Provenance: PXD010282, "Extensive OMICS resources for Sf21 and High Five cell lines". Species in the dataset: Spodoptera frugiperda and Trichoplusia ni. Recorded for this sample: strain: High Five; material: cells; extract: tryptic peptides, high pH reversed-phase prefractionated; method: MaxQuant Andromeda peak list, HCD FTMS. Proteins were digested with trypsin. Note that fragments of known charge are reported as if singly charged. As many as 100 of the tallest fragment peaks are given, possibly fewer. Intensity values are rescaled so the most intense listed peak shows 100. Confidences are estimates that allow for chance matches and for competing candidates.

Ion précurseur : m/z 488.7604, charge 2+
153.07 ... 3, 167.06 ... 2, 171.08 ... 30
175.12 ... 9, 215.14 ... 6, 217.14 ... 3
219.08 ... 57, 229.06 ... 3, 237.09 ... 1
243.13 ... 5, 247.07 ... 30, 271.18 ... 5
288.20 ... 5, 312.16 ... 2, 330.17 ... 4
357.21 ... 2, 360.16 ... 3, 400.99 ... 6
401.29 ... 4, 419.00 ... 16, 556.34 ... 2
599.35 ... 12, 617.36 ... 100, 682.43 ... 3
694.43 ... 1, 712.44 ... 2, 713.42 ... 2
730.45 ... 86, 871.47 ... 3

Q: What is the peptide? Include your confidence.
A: DMIESIIR, confident, 99%

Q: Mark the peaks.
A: y1 (175.12), IE-CO internal (215.14), a2 (219.08), b2-H2O (229.06), IE internal (243.13), b2 (247.07), y2-NH3 (271.18), y2 (288.20), IES-H2O internal (312.16), IES internal (330.17), y6-NH3 2+ (357.21), b3 (360.16), y3 (401.29), y5-H2O (599.35), y5 (617.36), y6-H2O (712.44), y6-NH3 (713.42), y6 (730.45)

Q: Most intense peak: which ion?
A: The ion y5 accounts for m/z 617.36: the last 5 residues (ESIIR), charge 1+.